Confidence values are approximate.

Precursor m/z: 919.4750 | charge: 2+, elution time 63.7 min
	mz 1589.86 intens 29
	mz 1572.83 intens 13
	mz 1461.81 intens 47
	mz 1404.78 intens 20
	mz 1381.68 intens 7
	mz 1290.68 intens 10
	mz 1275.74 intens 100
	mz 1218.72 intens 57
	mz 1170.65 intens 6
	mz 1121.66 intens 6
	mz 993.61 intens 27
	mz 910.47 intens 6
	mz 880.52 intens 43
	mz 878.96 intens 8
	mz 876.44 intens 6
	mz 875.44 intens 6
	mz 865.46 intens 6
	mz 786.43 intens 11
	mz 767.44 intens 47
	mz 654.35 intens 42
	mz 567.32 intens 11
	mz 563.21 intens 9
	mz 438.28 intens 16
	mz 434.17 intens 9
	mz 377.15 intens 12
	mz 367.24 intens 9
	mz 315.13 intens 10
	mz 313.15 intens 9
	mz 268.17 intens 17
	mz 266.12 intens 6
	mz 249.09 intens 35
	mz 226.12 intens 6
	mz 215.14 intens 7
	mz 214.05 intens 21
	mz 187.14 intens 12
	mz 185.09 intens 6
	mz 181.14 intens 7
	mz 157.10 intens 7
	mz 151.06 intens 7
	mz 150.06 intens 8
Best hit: TM[Oxidation]QGEGPQLLLSEAVSR[Label:13C(6)], probability 99%
Formula: C70[13C]6H130N22O28S
Calculated mass: 1836.9347 Da
Error: +0.4 ppm
Bond coverage: 15 of 16
Protein match: Large proline-rich protein BAG6 (BAG6, P46379)
Protein positions: 1053-1069
Taxon: Homo sapiens
Measured neutral mass: 1836.935 Da
Order not shown by the fragments: T1-M2
Matched peaks:
m/z 1275.74: y12
m/z 1218.72: y11
m/z 767.44: y7
m/z 1461.81: y14
m/z 880.52: y8
m/z 654.35: y6
m/z 249.09: b2
m/z 1589.86: y15
m/z 993.61: y9
m/z 1404.78: y13
m/z 268.17: y2
m/z 438.28: y4
m/z 1572.83: y15-NH3
m/z 377.15: b3
m/z 786.43: y15-H2O++
m/z 567.32: y5
m/z 315.13: internal QGE
m/z 434.17: b4
m/z 367.24: y3
m/z 563.21: b5
m/z 313.15: b3-CH4SO
m/z 181.14: y1
m/z 185.09: b2-CH4SO
m/z 1121.66: y10
m/z 226.12: internal PQ
m/z 910.47: parent-H2O++

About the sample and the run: Material from Homo sapiens was analysed. Sample conditions: strain: HAP1; material: cells; dose: 5 µM; time: 4 hours; extract: diGly (ubiquitin remnant) peptide enrichment. The proteins were cleaved with trypsin. Spectra from Q Exactive Plus, fragmentation method HCD.